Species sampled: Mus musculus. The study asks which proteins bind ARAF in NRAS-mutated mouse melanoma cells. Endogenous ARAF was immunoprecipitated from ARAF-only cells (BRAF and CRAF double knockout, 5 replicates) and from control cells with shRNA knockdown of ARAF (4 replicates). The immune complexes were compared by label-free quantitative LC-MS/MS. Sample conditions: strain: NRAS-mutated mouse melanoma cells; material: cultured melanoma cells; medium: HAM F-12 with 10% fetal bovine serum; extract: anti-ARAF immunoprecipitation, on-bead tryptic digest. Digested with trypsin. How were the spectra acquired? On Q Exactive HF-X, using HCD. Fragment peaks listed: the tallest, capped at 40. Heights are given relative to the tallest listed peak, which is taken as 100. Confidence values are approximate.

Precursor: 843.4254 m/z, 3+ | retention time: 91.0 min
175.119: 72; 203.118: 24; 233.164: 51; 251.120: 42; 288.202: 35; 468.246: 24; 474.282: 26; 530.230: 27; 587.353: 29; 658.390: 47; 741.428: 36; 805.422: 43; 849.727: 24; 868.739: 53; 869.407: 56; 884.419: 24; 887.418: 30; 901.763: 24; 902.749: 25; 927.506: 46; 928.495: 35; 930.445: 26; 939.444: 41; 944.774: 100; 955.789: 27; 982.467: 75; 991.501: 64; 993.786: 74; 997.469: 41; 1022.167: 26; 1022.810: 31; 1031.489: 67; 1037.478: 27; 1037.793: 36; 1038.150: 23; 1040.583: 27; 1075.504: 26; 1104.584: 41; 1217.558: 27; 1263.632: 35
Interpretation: WSGAQPLEQPSGSVLWM[Oxidation]AAEVIR
Chance of being right: 0.90
Molecular formula: C113H174N30O34S
Calculated monoisotopic mass: 2527.2529 Da
Precursor mass error: +0.6 ppm
Intensity explained: 37%
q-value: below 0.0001
Organism: Mus musculus
Measured neutral mass: 2527.254 Da
Fragment ions: y1 at 175.12; y2 at 288.20; QPLE internal at 468.25; b5 at 530.23; y5 at 587.35; y6 at 658.39; y7-CH4SO at 741.43; y7 at 805.42; b8 at 869.41; y8-CH4SO at 927.51; y8 at 991.50; b9 at 997.47; y9-CH4SO at 1040.58; y9 at 1104.58